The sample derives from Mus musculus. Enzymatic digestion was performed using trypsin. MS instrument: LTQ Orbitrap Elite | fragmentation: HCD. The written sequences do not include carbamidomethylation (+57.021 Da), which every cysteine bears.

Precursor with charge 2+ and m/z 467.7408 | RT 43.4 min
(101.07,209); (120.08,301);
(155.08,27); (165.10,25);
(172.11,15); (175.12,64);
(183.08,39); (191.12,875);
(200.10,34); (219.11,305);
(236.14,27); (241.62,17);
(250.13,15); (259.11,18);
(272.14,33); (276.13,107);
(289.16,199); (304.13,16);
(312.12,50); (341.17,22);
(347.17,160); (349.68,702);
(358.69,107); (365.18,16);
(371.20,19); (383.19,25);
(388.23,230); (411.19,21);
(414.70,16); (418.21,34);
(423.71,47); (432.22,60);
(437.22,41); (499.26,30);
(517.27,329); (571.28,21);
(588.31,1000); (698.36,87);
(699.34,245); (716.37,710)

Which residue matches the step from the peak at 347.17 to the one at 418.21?
Delta = 71.04; match: alanine (A) (residue mass 71.04).

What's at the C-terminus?
R, that is, arginine.

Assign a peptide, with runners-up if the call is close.
AFQAEVNR
P(correct): 99%
Other contenders: none close

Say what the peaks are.
588.31 = y5; 191.12 = a2; 716.37 = y6; 349.68 = y6-H2O^2; 517.27 = y4; 219.11 = b2; 120.08 = imm F; 699.34 = y6-NH3; 388.23 = y3; 101.07 = imm Q; 289.16 = y2; 347.17 = b3; 358.69 = y6^2; 276.13 = FQ internal; 698.36 = y6-H2O; 175.12 = y1; 432.22 = y7^2; 423.71 = y7-NH3^2; 418.21 = b4; 200.10 = QA internal; 272.14 = y2-NH3; 499.26 = y4-H2O; 571.28 = y5-NH3; 371.20 = y3-NH3; 250.13 = y4-H2O^2; 172.11 = QA-CO internal

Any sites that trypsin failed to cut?
The peptide contains none.

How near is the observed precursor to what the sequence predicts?
Theoretical m/z 467.7407; mass error +0.2 ppm.